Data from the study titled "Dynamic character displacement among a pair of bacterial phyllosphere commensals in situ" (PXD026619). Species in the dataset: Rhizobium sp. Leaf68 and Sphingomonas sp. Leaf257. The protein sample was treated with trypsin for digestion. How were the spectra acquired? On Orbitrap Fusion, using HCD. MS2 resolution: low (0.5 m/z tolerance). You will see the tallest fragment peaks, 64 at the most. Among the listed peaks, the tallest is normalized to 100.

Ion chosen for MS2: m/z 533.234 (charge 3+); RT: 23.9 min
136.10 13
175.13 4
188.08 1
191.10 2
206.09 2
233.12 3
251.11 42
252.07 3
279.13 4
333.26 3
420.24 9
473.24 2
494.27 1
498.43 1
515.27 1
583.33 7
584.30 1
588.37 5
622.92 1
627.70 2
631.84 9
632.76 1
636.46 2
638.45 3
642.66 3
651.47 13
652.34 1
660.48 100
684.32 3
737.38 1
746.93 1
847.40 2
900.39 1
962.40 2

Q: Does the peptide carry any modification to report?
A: Nope.

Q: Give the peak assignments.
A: 175.13: y1 +R | 333.26: y3 +SA | 420.24: y4 +S | 583.33: y5 +Y | 684.32: y6 +T | 847.40: y7 +Y | 962.40: y8 +D | 588.37: y10++ +GR | 631.84: y11++ +S | 660.48: y12++ +G | 279.13: b2 +DY | 636.46: b6 | 651.47: y12-H2O++ | 251.11: a2 | 136.10: imm. Y | 584.30: y5 iso1

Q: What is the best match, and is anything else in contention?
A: DYGSGRDYTYSSAR
Match confidence: 0.99

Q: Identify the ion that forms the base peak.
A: The signal at m/z 660.48 corresponds to y12++, namely the last 12 residues (GSGRDYTYSSAR), charge 2+.